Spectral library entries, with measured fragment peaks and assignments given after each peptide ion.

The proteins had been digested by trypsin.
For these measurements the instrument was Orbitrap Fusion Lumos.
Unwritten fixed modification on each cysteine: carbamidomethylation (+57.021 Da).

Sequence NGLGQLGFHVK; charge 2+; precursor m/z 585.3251
102.055 29
110.071 62 imm(H)
120.080 30 imm(F)
127.050 27
129.102 42 y1-H2O
130.086 43 y1-NH3
136.076 708
143.118 52
144.076 93 a2
147.044 27
147.113 79 y1
171.112 42
172.071 440 b2
174.054 65
175.118 95
186.087 42
202.050 27
202.086 52
226.118 49
237.133 61
240.135 59
246.155 186
246.182 67 y2
265.118 456
267.144 42 b3-H2O
268.128 109 b3-NH3
285.156 306 b3
293.113 178
325.151 28 b4-NH3
334.103 37
342.157 61 GFH internal
375.198 107
383.240 174 y3
406.226 39 y7-NH3^2
441.225 52 GFHV internal
445.135 36
446.235 288
455.239 44 LGFH internal
511.183 32
530.305 60 y4
545.304 296
554.309 55
568.299 37
587.330 309 y5
626.207 47
640.318 102
660.330 325
700.415 305 y6
711.392 43
739.387 147
811.444 85 y7-NH3
828.469 75 y7
850.404 62
861.372 194
868.472 55 y8-NH3
878.399 522
885.492 999 y8
895.471 60
989.428 83
998.574 100 y9
1007.440 339
1055.597 29 y10
1065.576 76
1151.628 65
Confidence: confident, 99%

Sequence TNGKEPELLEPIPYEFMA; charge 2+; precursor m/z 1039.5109
104.053 74 imm(M)
120.081 67 imm(F)
129.102 39
136.076 41 imm(Y)
183.149 102
186.124 42
203.117 72
211.144 51
216.097 37 b2
221.095 127 y2
227.102 124
233.128 455
249.123 53
251.121 146
261.123 585
273.120 35 b3
277.118 96
279.115 85
293.112 86
338.133 55
340.186 214 PEL internal
362.170 74
383.203 35 b4-H2O
390.165 999 PYE internal
423.216 38
425.272 41
440.180 88 YEF internal
451.216 61
453.270 100 PELL internal
469.226 36 EPEL internal
509.239 167
512.246 73 b5-H2O
513.233 36 b5-NH3
530.256 272 b5
537.233 454 PYEF internal
554.312 39
564.302 52
582.310 164 PELLE internal
592.274 135
598.321 48
600.307 37
640.281 63
643.344 46
668.273 128 PYEFM internal
679.364 65 PELLEP internal
711.347 44
740.399 97
756.342 41
757.322 286 y6
792.451 53
841.434 41 a8
852.411 37 b8-NH3
869.435 160 b8
896.469 60
965.499 79 b9-NH3
967.467 45
982.518 164 b9
1093.557 37 b10-H2O
1094.545 63
1106.604 46
1111.560 247 b10
1208.614 78 b11
1304.689 39
1321.697 229 b12
Confidence: confident, 99%

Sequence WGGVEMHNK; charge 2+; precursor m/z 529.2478
110.071 132 imm(H)
129.102 117 y1-H2O
130.065 235
132.081 187
147.112 55 y1
158.060 190
159.091 999 imm(W)
170.060 304
187.086 32
190.068 47
199.086 58
226.119 32
227.081 154
244.106 92 b2
252.108 67 HN internal
256.107 64
261.155 203 y2
269.109 72 MH internal
284.102 90
301.129 143 b3
331.142 31
343.165 34
355.176 45
372.203 62
381.187 52 y3-NH3
383.174 33
398.150 36 EMH internal
398.213 258 y3
410.216 30
497.731 40
554.239 48
583.265 65
611.258 127
623.264 38
640.288 61 y5-H2O
641.274 32 y5-NH3
658.297 208 y5
668.286 42
670.299 45
725.298 86
743.318 52
752.319 61
757.365 65 y6
780.300 36
797.354 43
814.387 271 y7
823.402 39
826.384 31
832.450 38
853.385 32
854.385 76 y8-NH3
871.406 868 y8
883.405 156
883.417 36
894.364 30
903.393 31
909.391 164
909.413 47
912.368 63
995.441 65
1012.465 142
1023.432 122
1040.459 592
1057.491 240 precursor
Confidence: confident, 99%

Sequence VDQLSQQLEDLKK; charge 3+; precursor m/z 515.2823
101.071 246 imm(Q)
110.071 107
119.081 58
120.080 58
129.065 56
129.102 342 y1-H2O
130.086 101 y1-NH3
133.061 109
147.113 169 y1
169.097 178
175.118 64
187.108 245 a2
197.128 92
201.123 55 LS internal
214.155 163 QL-CO internal
215.102 269 b2
216.097 186 SQ internal
226.082 61
227.066 65
242.149 77 QL internal
242.186 68 LK internal
244.092 549 DQ internal
275.208 142 y2
311.171 50 QLS-H2O internal
312.155 73
320.181 53
329.181 67 QLS internal
343.160 316 b3
357.176 120 DQL internal
358.159 86 LED internal
388.291 206 y3
428.248 102 y7-H2O^2
457.240 82 QLSQ internal
492.281 50 y8-H2O^2
502.299 84
503.318 246 y4
536.281 68
614.349 61 y5-H2O
632.361 413 y5
639.355 138
656.367 144 y11-H2O^2
656.863 308 y11-NH3^2
714.377 53 y12-NH3^2
745.444 461 y6
768.399 155
855.491 53 y7-H2O
856.475 221 y7-NH3
873.503 291 y7
881.537 124
928.432 111
967.525 55
984.531 124
984.540 160 y8-NH3
1001.557 94 y8
1018.515 58
1029.631 439
1035.547 77
1053.553 58
1071.575 75 y9-NH3
1088.593 999 y9
1201.675 357 y10
1294.709 67
1329.739 83 y11
1444.762 362 y12
Confidence: confident, 99%

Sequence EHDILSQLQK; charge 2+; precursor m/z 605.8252
101.071 134 imm(Q)
110.071 216 imm(H)
129.102 451 y1-H2O
130.086 191 y1-NH3
147.113 343 y1
166.061 89
173.128 163 LS-CO internal
175.118 88
199.108 248
201.123 152 LS internal
216.097 106 SQ internal
221.103 450
227.102 296
239.114 91 a2
242.150 109 QL internal
244.129 83
249.097 664 b2-H2O
250.081 96
253.093 95 HD internal
257.160 138 y2-H2O
258.144 245 y2-NH3
267.108 673 b2
275.171 182 y2
323.134 82
329.182 120 LSQ internal
342.202 81 DIL internal
364.124 679 b3-H2O
382.135 459 b3
388.254 175 y3
394.171 237
420.226 145
442.265 92 ILSQ internal
449.212 343
477.208 441 b4-H2O
495.220 225 b4
497.238 230
506.243 817
510.267 96
516.314 103 y4
583.293 98
590.296 111 b5-H2O
603.344 619 y5
608.307 203 b5
670.381 87
684.331 162
694.357 82
696.341 189
716.431 637 y6
767.380 327
785.384 664
787.376 79
805.390 215 b7-H2O
823.389 185 b7
829.511 385 y7
896.424 179
914.426 472
927.512 93 y8-NH3
944.539 999 y8
967.461 400
1011.479 351
1081.599 406 y9
1082.485 620
1175.607 178
1192.624 346
Confidence: confident, 99%